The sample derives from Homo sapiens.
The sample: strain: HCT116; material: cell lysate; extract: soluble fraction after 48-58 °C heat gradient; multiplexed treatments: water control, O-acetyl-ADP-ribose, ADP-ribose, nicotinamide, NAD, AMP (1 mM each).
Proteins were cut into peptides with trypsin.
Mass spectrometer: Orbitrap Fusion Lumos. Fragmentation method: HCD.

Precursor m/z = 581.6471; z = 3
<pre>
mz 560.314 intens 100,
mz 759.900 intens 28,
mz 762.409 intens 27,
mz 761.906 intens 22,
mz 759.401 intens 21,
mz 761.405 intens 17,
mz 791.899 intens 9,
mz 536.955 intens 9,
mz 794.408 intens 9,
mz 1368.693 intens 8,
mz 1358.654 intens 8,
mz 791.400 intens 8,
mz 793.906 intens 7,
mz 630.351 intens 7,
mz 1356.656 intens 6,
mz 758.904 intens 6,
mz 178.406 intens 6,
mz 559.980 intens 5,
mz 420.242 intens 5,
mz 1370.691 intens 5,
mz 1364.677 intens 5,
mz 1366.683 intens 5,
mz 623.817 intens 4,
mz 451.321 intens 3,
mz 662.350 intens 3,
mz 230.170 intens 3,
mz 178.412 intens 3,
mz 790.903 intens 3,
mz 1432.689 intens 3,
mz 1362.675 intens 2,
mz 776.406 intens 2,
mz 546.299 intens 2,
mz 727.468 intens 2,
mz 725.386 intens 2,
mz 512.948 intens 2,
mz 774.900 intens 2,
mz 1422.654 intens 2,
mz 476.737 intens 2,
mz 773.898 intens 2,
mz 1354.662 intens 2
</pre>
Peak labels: none
Candidate: unidentified
Observed mass: 1741.919 Da